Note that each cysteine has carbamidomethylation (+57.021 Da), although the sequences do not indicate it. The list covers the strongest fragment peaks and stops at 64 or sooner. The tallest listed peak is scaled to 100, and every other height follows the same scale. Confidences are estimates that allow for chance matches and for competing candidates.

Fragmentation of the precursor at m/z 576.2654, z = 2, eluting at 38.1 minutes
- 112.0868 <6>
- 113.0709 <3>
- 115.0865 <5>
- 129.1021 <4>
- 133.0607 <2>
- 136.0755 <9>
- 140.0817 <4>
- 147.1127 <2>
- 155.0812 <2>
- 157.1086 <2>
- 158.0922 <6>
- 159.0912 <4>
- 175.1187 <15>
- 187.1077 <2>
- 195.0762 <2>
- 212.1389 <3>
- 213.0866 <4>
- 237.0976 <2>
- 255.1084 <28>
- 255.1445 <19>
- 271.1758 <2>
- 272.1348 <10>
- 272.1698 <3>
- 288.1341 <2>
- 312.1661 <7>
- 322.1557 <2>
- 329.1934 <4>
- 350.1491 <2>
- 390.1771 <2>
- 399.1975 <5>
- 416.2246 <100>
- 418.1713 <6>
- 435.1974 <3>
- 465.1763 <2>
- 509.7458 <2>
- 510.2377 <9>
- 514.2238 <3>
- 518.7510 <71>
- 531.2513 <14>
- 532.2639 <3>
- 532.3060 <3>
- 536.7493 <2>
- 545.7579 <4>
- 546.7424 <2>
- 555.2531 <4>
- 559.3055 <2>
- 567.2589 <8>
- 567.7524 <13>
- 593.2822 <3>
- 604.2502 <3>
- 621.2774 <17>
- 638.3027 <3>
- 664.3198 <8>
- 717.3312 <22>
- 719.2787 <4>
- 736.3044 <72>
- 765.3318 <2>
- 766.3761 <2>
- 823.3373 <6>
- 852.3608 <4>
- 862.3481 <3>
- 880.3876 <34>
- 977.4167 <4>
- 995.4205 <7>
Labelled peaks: y1 +R 175.12, y2 +P 272.17, y3 +G 329.19, y4 +S 416.22, y5 +D 531.25, y6 +W 717.33, y7 +Y 880.39, y8++ +R 518.75, b2 +DR 272.13, b3 +Y 435.20, b4 +W 621.28, b5 +D 736.30, b6 +S 823.34, b8 +GP 977.42, y1-H2O 157.11, y1-NH3 158.09, y2-NH3 255.14, y3-NH3 312.17, y4-NH3 399.20, y5-NH3 514.22, y8-H2O++ 509.75, y8-NH3++ 510.24, b2-NH3 255.11, b3-NH3 418.17, b4-NH3 604.25, b5-NH3 719.28, b7-H2O 862.35, a4 593.28, p-H2O++ 567.26, p-NH3++ 567.75, GP internal 155.08, YW-CO internal 322.16, YW internal 350.15, YWD internal 465.18, R-NH3 immonium 112.09, Y immonium 136.08, W immonium 159.09
Putative peptide: DRYWDSGPR [very high, 99%]
Mods: none
Formula: C50H70N16O16
Calculated mass: 1150.5156 Da
Mass error: +0.6 ppm
Explained intensity: 86%
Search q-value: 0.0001
Protein's organism: Bos taurus

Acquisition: Source species: Bos taurus. Conditions of this sample: material: rod outer segment membranes. The proteins underwent trypsin digestion. MS instrument: Orbitrap Exploris 480 | fragmentation: HCD.